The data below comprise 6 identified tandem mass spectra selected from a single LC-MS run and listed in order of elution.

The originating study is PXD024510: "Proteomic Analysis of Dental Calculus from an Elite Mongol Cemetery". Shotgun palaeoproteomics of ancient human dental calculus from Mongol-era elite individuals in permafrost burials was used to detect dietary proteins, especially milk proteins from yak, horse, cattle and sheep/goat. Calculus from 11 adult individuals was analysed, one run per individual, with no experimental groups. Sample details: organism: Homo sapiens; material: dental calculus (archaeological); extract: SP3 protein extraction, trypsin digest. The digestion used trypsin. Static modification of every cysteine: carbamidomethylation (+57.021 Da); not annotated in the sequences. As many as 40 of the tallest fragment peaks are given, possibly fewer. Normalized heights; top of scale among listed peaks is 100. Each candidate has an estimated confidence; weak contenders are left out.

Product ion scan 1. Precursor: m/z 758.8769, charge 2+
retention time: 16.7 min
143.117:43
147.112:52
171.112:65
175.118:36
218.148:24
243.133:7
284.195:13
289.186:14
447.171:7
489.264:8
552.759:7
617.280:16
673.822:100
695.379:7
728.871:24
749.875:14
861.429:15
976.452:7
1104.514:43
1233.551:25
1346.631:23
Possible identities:
1) AVLEGAN[+0.9840]KEDAEAAK - high
Molecular formula: C63H105N17O26
Calculated monoisotopic mass: 1515.7417 Da
Error: -1.6 ppm
Bond coverage: 9 of 14
Residues the ladder does not order: A1-V2, G5-A6, K8-D10, A11-E12
Fragment ions: a2 = 143.117, y1 = 147.112, b2 = 171.112, y2 = 218.148, int. LE = 243.133, b3 = 284.195, y3 = 289.186, y5 = 489.264, y11(2+) = 552.759, y12(2+) = 617.280, y13(2+) = 673.822, precursor-18(2+) = 749.875, y8 = 861.429, y9 = 976.452, y11 = 1104.514, y12 = 1233.551, y13 = 1346.631

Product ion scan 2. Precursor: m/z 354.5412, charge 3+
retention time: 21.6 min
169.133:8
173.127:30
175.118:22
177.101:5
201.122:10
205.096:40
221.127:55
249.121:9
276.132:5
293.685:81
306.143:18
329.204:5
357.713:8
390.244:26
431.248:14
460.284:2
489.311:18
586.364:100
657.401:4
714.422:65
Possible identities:
1) VFTQPVKSR - fairly high
Molecular formula: C48H80N14O13
Calculated monoisotopic mass: 1060.6029 Da
Error: -1.1 ppm
Bond coverage: 5 of 8
Residues the ladder does not order: V1-T3, K7-S8
Fragment ions: y1 = 175.118, int. FT-28 = 221.127, int. FT = 249.121, y5(2+) = 293.685, y6(2+) = 357.713, y3 = 390.244, y4 = 489.311, y5 = 586.364, y6 = 714.422

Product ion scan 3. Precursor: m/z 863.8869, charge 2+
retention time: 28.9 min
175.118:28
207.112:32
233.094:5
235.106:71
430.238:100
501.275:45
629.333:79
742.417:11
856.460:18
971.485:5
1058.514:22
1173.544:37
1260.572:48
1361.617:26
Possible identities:
1) YAMTSN[+0.9840]SDNLGAAPSAR - high
Molecular formula: C70H111N21O28S
Calculated monoisotopic mass: 1725.7628 Da
Error: -2.1 ppm
Bond coverage: 12 of 16
Residues the ladder does not order: Y1-A2, G11-A12, P14-A16
Fragment ions: y1 = 175.118, a2 = 207.112, int. MT = 233.094, b2 = 235.106, y4 = 430.238, y5 = 501.275, y7 = 629.333, y8 = 742.417, y9 = 856.460, y10 = 971.485, y11 = 1058.514, y12 = 1173.544, y13 = 1260.572, y14 = 1361.617

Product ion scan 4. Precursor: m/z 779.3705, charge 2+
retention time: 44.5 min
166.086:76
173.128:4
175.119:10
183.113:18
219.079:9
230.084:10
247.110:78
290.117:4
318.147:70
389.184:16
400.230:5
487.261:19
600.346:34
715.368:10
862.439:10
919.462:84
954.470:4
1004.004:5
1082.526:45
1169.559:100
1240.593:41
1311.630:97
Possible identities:
1) NMAASYGFDISGPAR selected as M+1 - fairly high
Molecular formula: C67H101N19O22S
Calculated monoisotopic mass: 1555.7089 Da
Bond coverage: 11 of 14
Residues the ladder does not order: N1-M2, G12-A14
Fragment ions: y1 = 175.119, y4 = 400.230, y5 = 487.261, y6 = 600.346, y7 = 715.368, y8 = 862.439, y9 = 919.462, y10 = 1082.526, y11 = 1169.559, y12 = 1240.593, y13 = 1311.630

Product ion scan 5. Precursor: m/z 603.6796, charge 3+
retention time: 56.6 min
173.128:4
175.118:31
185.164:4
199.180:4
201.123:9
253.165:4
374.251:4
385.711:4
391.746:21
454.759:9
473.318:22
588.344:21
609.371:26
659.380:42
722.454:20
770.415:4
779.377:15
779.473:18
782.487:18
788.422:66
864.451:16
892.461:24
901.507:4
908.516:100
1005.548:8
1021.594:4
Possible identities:
1) LRPELLGEIQ[+0.9840]ADVAKR - high
Molecular formula: C79H137N23O25
Calculated monoisotopic mass: 1808.0156 Da
Error: +0.8 ppm
Bond coverage: 11 of 15
Residues the ladder does not order: L1-R2, P3-L5, A14-K15
Fragment ions: y1 = 175.118, b2-17 = 253.165, y3 = 374.251, y7-18(2+) = 385.711, b8(2+) = 454.759, y4 = 473.318, y5 = 588.344, b5 = 609.371, y6 = 659.380, b6 = 722.454, y14(2+) = 770.415, b7 = 779.473, y7 = 788.422, y8 = 901.507, b8 = 908.516, b9 = 1021.594

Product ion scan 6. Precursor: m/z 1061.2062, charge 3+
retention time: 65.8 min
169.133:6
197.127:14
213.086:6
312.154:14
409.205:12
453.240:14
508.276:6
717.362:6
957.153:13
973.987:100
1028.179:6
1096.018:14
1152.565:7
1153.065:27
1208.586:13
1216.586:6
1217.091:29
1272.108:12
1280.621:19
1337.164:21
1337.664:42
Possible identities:
1) VPDPVLQQLEDPTSLDVTVNDCFRPVAR selected as M+1 - fairly high
Molecular formula: C138H222N38O46S
Calculated monoisotopic mass: 3179.5921 Da
Bond coverage: 11 of 27
Residues the ladder does not order: V1-P2, E10-D11, P12-D16, V17-D21, C22-R28
Fragment ions: a2 = 169.133, b2 = 197.127, int. PD = 213.086, b3 = 312.154, b4 = 409.205, y7(2+) = 453.240, b5 = 508.276, y12(2+) = 717.362, y25(3+) = 957.153, y17(2+) = 973.987, y19(2+) = 1096.018, y20(2+) = 1152.565, y20(2+) 13C = 1153.065, y21(2+) = 1216.586, y21(2+) 13C = 1217.091, y22-17(2+) = 1272.108, y22(2+) = 1280.621, y23(2+) = 1337.164, y23(2+) 13C = 1337.664